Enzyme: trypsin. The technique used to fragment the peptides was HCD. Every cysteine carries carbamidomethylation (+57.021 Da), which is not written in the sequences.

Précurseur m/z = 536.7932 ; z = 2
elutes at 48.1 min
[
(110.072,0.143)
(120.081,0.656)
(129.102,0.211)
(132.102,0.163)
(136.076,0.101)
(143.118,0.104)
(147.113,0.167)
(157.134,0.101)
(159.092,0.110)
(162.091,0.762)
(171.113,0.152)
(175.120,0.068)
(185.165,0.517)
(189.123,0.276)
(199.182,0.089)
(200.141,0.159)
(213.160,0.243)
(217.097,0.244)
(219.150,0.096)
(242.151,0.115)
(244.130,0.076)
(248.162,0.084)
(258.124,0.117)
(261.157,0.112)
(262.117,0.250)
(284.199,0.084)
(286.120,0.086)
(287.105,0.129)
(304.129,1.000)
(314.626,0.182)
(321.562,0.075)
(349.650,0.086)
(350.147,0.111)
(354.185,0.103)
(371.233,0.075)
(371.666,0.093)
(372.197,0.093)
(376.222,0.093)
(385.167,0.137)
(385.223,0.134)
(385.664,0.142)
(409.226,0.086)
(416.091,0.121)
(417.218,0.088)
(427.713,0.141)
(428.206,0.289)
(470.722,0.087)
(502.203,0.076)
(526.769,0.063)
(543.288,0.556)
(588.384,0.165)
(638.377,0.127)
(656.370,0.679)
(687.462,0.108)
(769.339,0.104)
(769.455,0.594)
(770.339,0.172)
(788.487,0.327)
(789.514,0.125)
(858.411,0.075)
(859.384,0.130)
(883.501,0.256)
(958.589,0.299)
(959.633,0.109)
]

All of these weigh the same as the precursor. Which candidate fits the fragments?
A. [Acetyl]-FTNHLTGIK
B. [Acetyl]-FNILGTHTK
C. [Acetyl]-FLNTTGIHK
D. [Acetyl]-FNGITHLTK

B: [Acetyl]-FNILGTHTK. Per candidate, the matched b and y ions number 2 for A, 9 for B, 4 for C and 5 for D.

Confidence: high, 99%
Annotation:
| m/z | ion |
|---|---|
| 147.113 | y1 |
| 248.162 | y2 |
| 385.223 | y3 |
| 543.288 | y5 |
| 656.370 | y6 |
| 769.455 | y7 |
| 883.501 | y8 |
| 304.129 | b2 |
| 417.218 | b3 |
| 129.102 | y1-H2O |
| 376.222 | y7-H2O^2+ |
| 286.120 | b2-H2O |
| 287.105 | b2-NH3 |
| 162.091 | a1 |
| 143.118 | int(LG-CO) |
| 171.113 | int(LG) |
| 284.199 | int(ILG) |
| 110.072 | imm H |
| 120.081 | imm F |